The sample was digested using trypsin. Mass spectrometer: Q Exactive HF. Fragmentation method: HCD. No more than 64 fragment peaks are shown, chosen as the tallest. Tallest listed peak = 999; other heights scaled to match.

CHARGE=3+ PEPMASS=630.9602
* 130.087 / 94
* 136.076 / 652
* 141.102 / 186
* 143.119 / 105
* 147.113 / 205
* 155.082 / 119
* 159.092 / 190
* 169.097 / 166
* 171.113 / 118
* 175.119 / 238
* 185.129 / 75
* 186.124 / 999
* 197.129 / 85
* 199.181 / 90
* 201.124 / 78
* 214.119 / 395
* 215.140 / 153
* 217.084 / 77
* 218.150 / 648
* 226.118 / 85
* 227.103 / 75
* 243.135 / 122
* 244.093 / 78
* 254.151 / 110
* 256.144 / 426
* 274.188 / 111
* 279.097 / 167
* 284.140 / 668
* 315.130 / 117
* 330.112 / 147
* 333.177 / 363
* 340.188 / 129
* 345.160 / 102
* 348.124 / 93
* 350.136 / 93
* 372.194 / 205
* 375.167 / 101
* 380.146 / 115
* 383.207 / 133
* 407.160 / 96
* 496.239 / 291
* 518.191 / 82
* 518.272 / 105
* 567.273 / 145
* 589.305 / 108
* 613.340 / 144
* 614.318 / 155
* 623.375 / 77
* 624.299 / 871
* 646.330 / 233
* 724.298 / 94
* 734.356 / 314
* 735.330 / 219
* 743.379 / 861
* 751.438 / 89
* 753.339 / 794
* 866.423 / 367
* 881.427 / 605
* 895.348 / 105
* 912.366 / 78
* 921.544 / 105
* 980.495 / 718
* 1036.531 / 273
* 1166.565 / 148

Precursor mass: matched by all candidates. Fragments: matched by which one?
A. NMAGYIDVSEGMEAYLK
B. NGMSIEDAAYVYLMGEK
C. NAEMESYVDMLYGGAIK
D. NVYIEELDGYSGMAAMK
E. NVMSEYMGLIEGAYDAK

The answer is E. Ion types: b and y; matched: 1 for A, 2 for B, 2 for C, 2 for D and 14 for E.

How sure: 99%
Annotation:
a2: 186.12
y6: 624.30
y7: 753.34
y5++: 284.14
Imm-Y: 136.08
y2: 218.15
b2: 214.12
y8: 866.42
y3: 333.18
y4: 496.24
y10: 1036.53
y7-H2O: 735.33
y1: 147.11
internal YD: 279.10
internal IE-CO: 215.14
internal MSE-H2O: 330.11
y5: 567.27
internal IE: 243.14
internal GL: 171.11
internal SEY: 380.15
internal GL-CO: 143.12
b3: 345.16
y1-NH3: 130.09
b6: 724.30
internal MSE: 348.12
internal AYD: 350.14
b8: 912.37
y2-NH3: 201.12
internal SE: 217.08